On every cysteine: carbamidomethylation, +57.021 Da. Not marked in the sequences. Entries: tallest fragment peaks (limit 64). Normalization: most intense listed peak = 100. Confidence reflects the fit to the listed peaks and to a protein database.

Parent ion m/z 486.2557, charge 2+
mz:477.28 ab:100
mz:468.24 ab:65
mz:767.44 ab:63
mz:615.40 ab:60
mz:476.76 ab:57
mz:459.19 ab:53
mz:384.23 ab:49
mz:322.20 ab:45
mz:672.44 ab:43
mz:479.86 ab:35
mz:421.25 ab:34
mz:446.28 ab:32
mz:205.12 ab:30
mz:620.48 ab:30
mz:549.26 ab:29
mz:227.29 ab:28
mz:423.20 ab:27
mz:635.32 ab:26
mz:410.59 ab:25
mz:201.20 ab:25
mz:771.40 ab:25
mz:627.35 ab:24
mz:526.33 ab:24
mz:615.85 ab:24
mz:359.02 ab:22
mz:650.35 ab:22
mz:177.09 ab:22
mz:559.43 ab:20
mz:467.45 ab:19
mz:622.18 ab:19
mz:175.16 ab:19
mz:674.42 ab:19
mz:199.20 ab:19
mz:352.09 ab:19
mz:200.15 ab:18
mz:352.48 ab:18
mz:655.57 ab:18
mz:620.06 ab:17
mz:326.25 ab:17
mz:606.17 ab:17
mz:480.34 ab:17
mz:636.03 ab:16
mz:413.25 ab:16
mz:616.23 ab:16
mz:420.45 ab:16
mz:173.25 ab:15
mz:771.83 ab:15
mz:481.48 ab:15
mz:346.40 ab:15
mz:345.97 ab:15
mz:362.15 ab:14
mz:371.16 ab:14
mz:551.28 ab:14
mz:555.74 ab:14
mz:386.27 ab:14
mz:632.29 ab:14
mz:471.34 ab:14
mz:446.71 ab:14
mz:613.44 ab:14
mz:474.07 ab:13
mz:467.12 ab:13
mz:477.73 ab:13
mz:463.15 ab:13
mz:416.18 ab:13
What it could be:
- GFFAQVFR - 0.99
Explained intensity: 32% | Cleavages seen: 6 of 7 | Protein: Ubiquitin thioesterase OTU (AB1Y20_016472, A0AB34IGU7) | Protein positions: 76-83 | Measured neutral mass: 970.497 Da | Residues the ladder does not order: G1-F2
Explained peaks:
175.16  y1
322.20  y2
421.25  y3
549.26  y4
620.48  y5
767.44  y6
384.23  y6 2+
205.12  b2
352.09  b3
423.20  b4
551.28  b5
650.35  b6
632.29  b6-H2O
177.09  a2
477.28  precursor-H2O 2+

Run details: The sample was taken from Prymnesium parvum. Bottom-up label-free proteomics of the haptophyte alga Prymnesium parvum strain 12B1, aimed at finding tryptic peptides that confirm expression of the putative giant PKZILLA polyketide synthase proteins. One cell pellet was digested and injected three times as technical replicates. Sample conditions: strain: 12B1; material: lyophilized cell pellet; extract: tryptic peptides (urea/SDS lysate). Proteins were cut into peptides with trypsin. Tandem mass spectra were obtained on Orbitrap Fusion by means of CID fragmentation. The fragment scans are low resolution (about ±0.5 m/z).